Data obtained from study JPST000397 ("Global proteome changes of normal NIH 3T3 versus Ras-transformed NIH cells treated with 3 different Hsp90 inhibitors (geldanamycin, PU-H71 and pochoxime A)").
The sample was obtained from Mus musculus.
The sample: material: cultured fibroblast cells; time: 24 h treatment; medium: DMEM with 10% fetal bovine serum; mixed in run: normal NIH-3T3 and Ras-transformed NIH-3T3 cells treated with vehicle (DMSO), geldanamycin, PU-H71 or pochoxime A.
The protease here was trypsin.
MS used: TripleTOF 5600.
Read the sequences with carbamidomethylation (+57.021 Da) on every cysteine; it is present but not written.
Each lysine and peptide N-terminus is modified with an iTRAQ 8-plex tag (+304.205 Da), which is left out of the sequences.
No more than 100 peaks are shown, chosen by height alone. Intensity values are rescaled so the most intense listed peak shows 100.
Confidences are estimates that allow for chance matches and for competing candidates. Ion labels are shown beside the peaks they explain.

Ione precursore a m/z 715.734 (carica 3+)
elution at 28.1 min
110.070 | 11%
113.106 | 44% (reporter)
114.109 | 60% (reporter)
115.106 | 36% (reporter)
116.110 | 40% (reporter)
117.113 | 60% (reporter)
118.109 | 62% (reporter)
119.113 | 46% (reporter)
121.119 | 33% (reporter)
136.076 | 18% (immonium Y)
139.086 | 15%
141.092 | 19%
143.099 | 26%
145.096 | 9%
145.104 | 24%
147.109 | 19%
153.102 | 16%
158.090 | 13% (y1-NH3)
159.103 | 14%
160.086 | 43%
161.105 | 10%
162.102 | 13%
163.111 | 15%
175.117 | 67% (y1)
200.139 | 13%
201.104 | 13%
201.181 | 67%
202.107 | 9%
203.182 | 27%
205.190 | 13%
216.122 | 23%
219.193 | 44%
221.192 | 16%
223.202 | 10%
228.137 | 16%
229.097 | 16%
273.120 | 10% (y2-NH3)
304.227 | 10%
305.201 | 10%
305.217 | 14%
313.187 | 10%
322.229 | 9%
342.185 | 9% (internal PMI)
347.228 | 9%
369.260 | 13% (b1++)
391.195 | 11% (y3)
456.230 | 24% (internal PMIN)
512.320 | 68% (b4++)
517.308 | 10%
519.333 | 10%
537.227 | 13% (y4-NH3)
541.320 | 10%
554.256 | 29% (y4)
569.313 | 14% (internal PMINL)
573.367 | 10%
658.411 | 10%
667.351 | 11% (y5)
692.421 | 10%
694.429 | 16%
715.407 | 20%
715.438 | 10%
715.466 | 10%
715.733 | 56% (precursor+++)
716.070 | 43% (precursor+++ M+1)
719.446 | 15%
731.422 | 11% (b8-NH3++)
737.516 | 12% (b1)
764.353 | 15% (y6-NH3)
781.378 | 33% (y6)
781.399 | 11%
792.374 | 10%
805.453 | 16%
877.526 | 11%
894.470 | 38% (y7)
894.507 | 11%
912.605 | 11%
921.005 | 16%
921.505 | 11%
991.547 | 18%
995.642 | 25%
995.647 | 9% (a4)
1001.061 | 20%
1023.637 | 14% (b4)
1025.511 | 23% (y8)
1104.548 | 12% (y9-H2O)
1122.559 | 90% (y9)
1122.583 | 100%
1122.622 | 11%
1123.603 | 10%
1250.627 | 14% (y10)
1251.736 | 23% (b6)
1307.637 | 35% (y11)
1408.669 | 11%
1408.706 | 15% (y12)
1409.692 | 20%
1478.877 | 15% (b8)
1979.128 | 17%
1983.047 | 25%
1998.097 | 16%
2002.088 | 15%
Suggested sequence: KTGQPMINLYTDR, probability 0.99
Modifications: only the fixed ones
Molecular formula: C80[13C]14H157N25[15N]2O27S
Theoretical neutral mass: 2144.1873 Da
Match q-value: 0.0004
Observed mass: 2144.180 Da
Order taken from the database: T11-D12